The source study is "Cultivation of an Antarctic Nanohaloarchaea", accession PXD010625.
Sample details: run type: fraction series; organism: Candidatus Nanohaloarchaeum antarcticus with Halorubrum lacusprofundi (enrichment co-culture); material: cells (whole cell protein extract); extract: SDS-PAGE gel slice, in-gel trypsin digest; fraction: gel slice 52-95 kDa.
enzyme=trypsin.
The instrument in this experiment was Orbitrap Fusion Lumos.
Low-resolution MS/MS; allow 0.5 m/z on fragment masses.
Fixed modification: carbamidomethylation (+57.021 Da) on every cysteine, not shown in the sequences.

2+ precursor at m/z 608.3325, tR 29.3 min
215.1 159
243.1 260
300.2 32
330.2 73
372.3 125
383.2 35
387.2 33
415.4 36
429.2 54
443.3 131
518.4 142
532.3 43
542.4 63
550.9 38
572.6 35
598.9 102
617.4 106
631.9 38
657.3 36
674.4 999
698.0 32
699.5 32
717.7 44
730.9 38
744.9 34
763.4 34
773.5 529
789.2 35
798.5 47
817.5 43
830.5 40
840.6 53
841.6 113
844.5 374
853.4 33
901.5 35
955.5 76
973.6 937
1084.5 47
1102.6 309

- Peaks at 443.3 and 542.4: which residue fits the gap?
  Delta = 99.1; match: valine (V) (residue mass 99.1).

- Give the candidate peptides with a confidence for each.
  IEEAVGVETLR [99%]

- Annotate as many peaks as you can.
  518.4: y4, 617.4: y5, 674.4: y6, 773.5: y7, 387.2: y7++, 844.5: y8, 973.6: y9, 1102.6: y10, 243.1: b2, 443.3: b4, 542.4: b5, 657.3: y6-NH3, 955.5: y9-H2O, 1084.5: y10-H2O, 215.1: a2, 415.4: a4, 372.3: b3 or y3-NH3

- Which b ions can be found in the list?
  b2, b4 and b5.

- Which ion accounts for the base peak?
  For m/z 674.4, the assignment is y6: the last 6 residues (GVETLR), charge 1+.

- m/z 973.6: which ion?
  The peak at m/z 973.6 comes from y9, that is, the last 9 residues (EAVGVETLR), charge 1+.